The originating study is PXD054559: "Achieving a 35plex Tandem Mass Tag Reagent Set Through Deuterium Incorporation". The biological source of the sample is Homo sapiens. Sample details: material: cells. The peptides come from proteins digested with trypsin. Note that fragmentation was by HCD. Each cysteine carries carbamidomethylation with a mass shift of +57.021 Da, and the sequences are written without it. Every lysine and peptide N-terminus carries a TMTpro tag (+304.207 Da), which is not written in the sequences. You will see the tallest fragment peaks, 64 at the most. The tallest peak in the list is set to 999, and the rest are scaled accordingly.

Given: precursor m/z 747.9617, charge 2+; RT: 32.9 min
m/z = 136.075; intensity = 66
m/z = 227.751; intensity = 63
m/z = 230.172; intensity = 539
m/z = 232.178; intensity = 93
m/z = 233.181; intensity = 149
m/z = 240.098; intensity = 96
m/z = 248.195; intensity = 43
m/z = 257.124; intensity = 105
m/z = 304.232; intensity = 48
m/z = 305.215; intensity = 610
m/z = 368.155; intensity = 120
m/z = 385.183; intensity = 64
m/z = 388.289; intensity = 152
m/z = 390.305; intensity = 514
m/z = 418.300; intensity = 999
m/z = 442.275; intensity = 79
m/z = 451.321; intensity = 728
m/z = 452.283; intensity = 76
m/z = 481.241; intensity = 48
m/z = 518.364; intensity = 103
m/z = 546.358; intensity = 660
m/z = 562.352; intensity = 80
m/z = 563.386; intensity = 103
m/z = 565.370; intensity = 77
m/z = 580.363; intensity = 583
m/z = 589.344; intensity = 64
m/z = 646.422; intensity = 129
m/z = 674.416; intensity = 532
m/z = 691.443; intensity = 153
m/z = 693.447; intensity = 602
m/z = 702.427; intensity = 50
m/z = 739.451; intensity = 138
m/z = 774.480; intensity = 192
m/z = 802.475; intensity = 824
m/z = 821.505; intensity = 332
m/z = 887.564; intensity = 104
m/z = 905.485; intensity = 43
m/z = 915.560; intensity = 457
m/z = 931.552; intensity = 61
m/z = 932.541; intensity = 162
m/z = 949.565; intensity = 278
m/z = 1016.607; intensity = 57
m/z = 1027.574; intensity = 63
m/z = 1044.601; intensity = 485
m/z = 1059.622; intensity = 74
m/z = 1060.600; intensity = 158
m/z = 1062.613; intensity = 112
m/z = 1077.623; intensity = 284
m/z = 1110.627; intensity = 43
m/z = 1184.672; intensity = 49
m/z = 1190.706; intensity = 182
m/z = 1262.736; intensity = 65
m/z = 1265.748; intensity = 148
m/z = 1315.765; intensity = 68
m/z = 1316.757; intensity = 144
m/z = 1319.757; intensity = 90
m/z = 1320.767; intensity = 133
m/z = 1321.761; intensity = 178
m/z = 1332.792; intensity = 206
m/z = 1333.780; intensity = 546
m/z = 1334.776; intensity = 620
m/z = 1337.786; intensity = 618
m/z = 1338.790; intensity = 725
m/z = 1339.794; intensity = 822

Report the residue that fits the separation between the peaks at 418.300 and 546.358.
The spacing comes out at 128.058. That corresponds to glutamine (Q), residue mass 128.059.

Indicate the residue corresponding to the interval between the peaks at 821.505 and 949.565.
The separation is 128.060, consistent with glutamine (Q) at residue mass 128.059.

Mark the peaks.
internal-QQ (257.124) | intact tag (305.215) | internal-QQQ (385.183) | a1 (390.305) | b1 (418.300) | y1 (451.321) | a2 (518.364) | b2 (546.358) | y2-18 (562.352) | y2 (580.363) | a3 (646.422) | b3 (674.416) | y3 (693.447) | prec-17^2 (739.451) | a4 (774.480) | b4 (802.475) | y4 (821.505) | a5 (887.564) | b5 (915.560) | y5-18 (931.552) | y5-17 (932.541) | y5 (949.565) | a6 (1016.607) | b6-17 (1027.574) | b6 (1044.601) | y6-18 (1059.622) | y6-17 (1060.600) | y6 (1077.623)

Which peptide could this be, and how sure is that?
#1 IQQQLEK: strong, 90%
#2 LQQQLEK: very weak, 10%

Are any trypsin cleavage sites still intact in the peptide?
Zero.

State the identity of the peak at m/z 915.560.
The ion at m/z 915.560 is b5, corresponding to the first 5 residues (IQQQL), charge 1+.